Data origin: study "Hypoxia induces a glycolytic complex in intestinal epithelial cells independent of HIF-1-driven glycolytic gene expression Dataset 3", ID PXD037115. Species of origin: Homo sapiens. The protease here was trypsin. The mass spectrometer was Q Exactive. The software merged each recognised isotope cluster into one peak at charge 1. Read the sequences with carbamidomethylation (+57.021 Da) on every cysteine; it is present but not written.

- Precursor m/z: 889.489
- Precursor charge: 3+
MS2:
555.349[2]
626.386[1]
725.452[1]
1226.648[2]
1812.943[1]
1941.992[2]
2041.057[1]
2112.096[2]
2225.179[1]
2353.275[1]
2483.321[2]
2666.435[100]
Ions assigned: 1226.648 -> y11, 1812.943 -> y17, 1941.992 -> y18 +E, 2041.057 -> y19 +V, 2112.096 -> y20 +A, 2225.179 -> y21 +L, 2353.275 -> y22 +K, 555.349 -> b5, 626.386 -> b6 +A, 725.452 -> b7 +V, 2666.435 -> p
Sequence: AIEKLAVEALSSLDGDLAGRYYALK (prob. 90%)
Modifications: none
Formula: C120H196N30O38
Monoisotopic mass: 2665.4327 Da
Share of listed intensity explained: 99%
Bond coverage: 7 of 24
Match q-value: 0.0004
Residues the ladder does not order: A1-E3, A9-D14, G15-K25